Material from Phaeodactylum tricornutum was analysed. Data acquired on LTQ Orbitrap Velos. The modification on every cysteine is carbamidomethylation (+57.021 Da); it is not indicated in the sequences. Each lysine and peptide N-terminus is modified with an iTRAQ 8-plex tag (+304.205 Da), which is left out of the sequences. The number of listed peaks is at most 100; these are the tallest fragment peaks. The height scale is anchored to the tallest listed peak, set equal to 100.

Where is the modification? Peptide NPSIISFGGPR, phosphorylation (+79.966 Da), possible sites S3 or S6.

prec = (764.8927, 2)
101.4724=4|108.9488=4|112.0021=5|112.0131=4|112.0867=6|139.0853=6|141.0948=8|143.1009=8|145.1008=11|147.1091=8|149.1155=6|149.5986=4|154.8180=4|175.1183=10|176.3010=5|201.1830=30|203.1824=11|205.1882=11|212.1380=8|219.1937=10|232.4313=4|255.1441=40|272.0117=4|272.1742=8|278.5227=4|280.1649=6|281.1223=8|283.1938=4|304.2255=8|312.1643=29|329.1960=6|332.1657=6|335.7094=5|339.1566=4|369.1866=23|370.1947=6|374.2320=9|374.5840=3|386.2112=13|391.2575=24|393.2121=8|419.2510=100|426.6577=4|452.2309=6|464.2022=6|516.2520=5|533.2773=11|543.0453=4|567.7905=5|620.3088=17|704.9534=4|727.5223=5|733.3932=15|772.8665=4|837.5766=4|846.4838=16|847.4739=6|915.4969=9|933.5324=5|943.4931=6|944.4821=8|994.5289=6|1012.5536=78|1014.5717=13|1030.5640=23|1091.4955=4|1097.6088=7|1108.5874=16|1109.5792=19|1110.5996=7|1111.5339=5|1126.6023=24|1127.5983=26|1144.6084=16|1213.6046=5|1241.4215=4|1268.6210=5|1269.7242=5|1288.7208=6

Take y6 at 620.3088, y7 at 733.3932 and y8 at 846.4838: this evidence fits S3 and not S6. The location is S3: NPS[Phospho]IISFGGPR.

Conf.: almost certain
What each peak is:
mz,ion
112.0867,immonium R-NH3
175.1183,y1
255.1441,y2-NH3
272.1742,y2
312.1643,y3-NH3
329.1960,y3
369.1866,y4-NH3
370.1947,y4-NH3 isotope
386.2112,y4
391.2575,a1
419.2510,b1
516.2520,y5-NH3
533.2773,y5
620.3088,y6
733.3932,y7
846.4838,y8
847.4739,y8 isotope
915.4969,y9-H3PO4
1012.5536,y10-H3PO4